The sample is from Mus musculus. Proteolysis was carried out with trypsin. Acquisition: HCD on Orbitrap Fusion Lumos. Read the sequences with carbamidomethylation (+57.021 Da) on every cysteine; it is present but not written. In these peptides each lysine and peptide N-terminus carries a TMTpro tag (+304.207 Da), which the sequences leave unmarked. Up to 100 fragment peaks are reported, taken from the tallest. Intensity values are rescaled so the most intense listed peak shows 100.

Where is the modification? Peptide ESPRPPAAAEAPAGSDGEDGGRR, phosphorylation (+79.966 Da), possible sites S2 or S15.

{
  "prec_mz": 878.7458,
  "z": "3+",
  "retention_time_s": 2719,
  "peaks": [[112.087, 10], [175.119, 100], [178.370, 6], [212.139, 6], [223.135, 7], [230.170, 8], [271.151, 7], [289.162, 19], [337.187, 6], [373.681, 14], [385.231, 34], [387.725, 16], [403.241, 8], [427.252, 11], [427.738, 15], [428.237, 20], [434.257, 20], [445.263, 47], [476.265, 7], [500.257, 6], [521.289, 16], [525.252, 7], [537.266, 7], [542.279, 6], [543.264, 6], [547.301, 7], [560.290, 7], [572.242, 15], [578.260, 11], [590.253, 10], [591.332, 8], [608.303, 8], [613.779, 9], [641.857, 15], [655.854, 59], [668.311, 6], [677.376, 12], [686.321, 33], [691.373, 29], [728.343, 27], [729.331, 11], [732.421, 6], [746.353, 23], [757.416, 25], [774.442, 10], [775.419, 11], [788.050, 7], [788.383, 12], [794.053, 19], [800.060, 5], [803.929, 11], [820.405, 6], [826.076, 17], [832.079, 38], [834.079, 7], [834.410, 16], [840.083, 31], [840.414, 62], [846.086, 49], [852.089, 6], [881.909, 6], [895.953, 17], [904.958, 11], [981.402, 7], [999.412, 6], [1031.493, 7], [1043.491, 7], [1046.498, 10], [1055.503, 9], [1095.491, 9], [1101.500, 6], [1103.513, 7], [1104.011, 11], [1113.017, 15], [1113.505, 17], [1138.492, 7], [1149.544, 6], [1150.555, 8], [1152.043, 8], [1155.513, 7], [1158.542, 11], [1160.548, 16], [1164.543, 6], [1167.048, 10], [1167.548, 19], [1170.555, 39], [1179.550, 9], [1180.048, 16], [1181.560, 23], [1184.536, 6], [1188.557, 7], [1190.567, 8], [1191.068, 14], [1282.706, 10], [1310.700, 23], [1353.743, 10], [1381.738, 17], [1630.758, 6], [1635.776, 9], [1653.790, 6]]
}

The fragment evidence, b10^2 at 655.854, b11^2 at 691.373 and b10 at 1310.700, agrees with S15 but not with S2. site: S15 | peptide: ESPRPPAAAEAPAGS[Phospho]DGEDGGRR.

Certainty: 99%
Peaks accounted for: {"y1": 175.119, "b10^2": 655.854, "parent-98^3": 846.086, "y4": 445.263, "b11^2": 691.373, "y7-18": 728.343, "b4-17": 757.416, "y7": 746.353, "b10": 1310.700, "b22-98^2": 1181.560, "b1": 434.257, "y4-17": 428.237, "b16-98^2": 895.953, "b11": 1381.738, "b2": 521.289, "b4^2": 387.725, "b5-17^2": 427.738, "y7^2": 373.681, "b13^2": 775.419, "y7-17": 729.331, "b21-98^2 isotope": 1104.011, "y12-98^2": 578.260, "y4-18": 427.252, "b14^2": 803.929, "b4": 774.442, "b19-98^2": 1046.498, "a10": 1282.706, "a11": 1353.743, "Imm-R-17": 112.087, "b19^2": 1095.491, "y13-98^2": 613.779, "b9^2": 591.332, "internal-PPAAAE": 537.266, "b6-17^2": 476.265, "internal-GGR": 271.151, "b21-98^2": 1103.513, "b8-17^2": 547.301, "y4^2": 223.135, "y5": 560.290, "y12-98": 1155.513, "internal-PPAA": 337.187, "y5-17": 543.264, "y19-98^2": 881.909, "y5-18": 542.279}